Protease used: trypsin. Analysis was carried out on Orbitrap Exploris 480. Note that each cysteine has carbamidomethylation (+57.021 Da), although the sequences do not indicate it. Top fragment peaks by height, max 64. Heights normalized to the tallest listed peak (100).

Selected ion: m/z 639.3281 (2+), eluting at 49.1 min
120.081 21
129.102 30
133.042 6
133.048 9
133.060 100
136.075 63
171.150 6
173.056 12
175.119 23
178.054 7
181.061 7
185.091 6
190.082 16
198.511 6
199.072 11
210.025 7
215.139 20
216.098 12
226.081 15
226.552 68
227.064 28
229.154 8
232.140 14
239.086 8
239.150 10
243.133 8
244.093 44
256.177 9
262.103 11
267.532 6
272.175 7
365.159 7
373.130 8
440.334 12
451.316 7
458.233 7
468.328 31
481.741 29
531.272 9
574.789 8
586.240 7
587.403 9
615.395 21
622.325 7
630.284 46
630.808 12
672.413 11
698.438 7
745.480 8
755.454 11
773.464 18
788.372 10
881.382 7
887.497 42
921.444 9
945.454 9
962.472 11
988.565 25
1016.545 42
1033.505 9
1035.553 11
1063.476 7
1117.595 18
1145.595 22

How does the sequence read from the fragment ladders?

The precursor appears at m/z 639.3281 with charge 2+; its neutral mass is 1276.642 Da.

The b ladder begins at 1.007 (a proton) and is read from the N-terminus:
b2 256.177: +255.170 = a gap consistent with R + V
b4 468.328: +212.151 = a gap consistent with L/I + V
b5 615.395: +147.067 = F
b6 672.413: +57.018 = G
b7 773.464: +101.051 = T
b8 887.497: +114.033 = N
b9 1016.545: +129.048 = E
b10 1145.595: +129.050 = E
What is left from the last b ion to MH+ less water: 114.04 = N

Putting the steps together: (255.170 Da)(212.151 Da)FGTNEEN. This is not a full sequence.

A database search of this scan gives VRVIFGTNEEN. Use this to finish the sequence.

VR accounts for the 255.170 gap (calc. 255.170).
VI accounts for the 212.151 gap (calc. 212.152).
Total: 1276.641 Da calculated, 1276.642 Da from the precursor.

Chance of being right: 99%
Peak annotations: 120.081 imm F; 133.060 y1; 239.150 b2-NH3; 244.093 y2-H2O; 256.177 b2; 262.103 y2; 373.130 y3-H2O; 440.334 a4; 468.328 b4; 587.403 a5; 615.395 b5; 630.808 p-NH3 2+; 672.413 b6; 755.454 b7-H2O; 773.464 b7; 887.497 b8; 1016.545 b9; 1117.595 a10; 1145.595 b10